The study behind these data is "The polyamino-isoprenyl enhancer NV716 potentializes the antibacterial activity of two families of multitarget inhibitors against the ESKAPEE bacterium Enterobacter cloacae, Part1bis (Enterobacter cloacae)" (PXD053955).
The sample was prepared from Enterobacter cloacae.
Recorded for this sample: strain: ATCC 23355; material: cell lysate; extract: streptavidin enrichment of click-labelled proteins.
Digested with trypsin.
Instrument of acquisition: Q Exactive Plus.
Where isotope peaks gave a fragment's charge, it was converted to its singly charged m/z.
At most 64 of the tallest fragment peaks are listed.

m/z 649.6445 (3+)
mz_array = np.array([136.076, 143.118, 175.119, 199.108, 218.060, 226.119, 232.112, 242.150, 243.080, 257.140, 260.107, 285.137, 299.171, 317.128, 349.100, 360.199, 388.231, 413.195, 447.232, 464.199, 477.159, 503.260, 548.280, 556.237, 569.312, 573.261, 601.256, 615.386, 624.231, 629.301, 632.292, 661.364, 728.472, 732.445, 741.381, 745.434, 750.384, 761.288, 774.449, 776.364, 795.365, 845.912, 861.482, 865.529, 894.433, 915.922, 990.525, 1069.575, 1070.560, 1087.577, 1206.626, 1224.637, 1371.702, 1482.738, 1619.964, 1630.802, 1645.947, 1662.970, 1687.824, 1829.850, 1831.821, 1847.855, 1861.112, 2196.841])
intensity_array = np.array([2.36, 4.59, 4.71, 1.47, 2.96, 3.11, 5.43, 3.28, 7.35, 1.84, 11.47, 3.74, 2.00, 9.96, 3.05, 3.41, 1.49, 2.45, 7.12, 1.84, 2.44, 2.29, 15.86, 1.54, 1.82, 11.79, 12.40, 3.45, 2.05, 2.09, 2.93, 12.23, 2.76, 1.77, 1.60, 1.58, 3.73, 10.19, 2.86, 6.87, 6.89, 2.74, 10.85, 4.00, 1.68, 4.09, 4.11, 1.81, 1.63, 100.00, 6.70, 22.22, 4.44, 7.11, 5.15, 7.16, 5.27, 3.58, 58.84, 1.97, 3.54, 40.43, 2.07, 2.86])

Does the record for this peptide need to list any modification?
Yes, it bears carbamidomethylation on C2.

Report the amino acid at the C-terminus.
Arginine, symbol R.

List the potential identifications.
VC(+57.02)GMQFHPESILTSGGAR (confident, 99%)

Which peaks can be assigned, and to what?
175.12 -> y1, 218.06 -> internal-C(+57.02)G, 232.11 -> a2, 257.14 -> internal-FH-CO, 260.11 -> b2, 285.14 -> internal-FH, 317.13 -> b3, 349.10 -> internal-C(+57.02)GM, 360.20 -> y4, 413.20 -> internal-QFH, 447.23 -> y5, 464.20 -> internal-GMQF, 477.16 -> internal-C(+57.02)GMQ, 548.28 -> y6, 661.36 -> y7, 741.38 -> y14-H2O++, 750.38 -> y14++, 774.45 -> y8, 861.48 -> y9, 915.92 -> y17-NH3++, 990.53 -> y10, 1069.58 -> y11-H2O, 1087.58 -> y11, 1206.63 -> y12-H2O, 1224.64 -> y12, 1371.70 -> y13, 1482.74 -> y14-NH3, 1630.80 -> y15, 1687.82 -> y16, 1829.85 -> y17-H2O, 1847.86 -> y17

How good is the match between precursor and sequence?
The m/z should be 649.6452 in theory, so the error is -1.1 ppm.

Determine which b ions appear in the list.
b2 and b3.